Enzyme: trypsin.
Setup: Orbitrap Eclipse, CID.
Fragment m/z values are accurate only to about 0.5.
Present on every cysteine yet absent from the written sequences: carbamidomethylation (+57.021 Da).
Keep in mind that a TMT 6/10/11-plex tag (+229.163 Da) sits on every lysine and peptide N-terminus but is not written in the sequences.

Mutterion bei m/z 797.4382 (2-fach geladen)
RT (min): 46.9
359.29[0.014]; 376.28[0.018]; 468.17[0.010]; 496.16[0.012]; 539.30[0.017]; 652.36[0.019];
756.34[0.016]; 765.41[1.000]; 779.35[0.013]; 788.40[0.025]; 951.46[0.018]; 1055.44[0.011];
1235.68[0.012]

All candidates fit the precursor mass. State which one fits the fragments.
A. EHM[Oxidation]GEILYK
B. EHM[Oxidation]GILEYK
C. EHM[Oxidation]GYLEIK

The peptide is EHM[Oxidation]GEILYK (A).

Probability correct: 99%
Assignments: 376.28 is y1; 468.17 is a2; 539.30 is y2; 652.36 is y3; 765.41 is y4; 788.40 is prec-H2O^2; 1055.44 is b7